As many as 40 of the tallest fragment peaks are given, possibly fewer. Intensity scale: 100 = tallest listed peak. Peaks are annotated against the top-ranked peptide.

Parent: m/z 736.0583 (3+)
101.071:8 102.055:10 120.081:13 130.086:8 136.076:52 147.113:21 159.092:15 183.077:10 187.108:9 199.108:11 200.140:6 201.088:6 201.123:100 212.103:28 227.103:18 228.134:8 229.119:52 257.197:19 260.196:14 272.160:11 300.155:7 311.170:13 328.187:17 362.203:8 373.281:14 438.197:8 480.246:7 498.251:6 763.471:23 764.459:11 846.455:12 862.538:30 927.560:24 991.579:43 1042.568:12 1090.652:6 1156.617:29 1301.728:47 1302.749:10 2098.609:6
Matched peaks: y(1) +K (147.113) | y(2) +L (260.196) | y(3) +L (373.281) | y(6) +YNI (763.471) | y(7) +V (862.538) | y(8) +E (991.579) | y(9) +V (1090.652) | b(2) +DI (229.119) | b(3) +V (328.187) | y(1)-NH3 (130.086) | b(5)-H2O (498.251) | a(2) (201.123) | internal VS (187.108) | internal PE-CO (199.108) | internal NI-CO (200.140) | internal PN (212.103) | internal PE (227.103) | internal NI (228.134) | internal PNV (311.170) | internal PEPN (438.197) | immonium E (102.055) | immonium Y (136.076)
Hits:
1. DIVSTYPEPNVEVYNILLK: 99%
Modifications: none; Calculated mass: 2205.1569 Da; Error: -1.7 ppm; Bond coverage: 9 of 18; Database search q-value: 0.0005; From protein: ABC transporter domain-containing protein (Dmel\CG1801, Q9VRG5); Position in protein: 218-236; Organism: Drosophila melanogaster; Precursor neutral mass: 2205.153 Da

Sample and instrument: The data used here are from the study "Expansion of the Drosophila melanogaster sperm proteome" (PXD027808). The specimen is from Drosophila melanogaster. Recorded for this sample: strain: w1118; material: sperm from seminal vesicles; time: 7 days old; medium: cornmeal medium. Protein digestion was performed with trypsin. Instrument of acquisition: Q Exactive.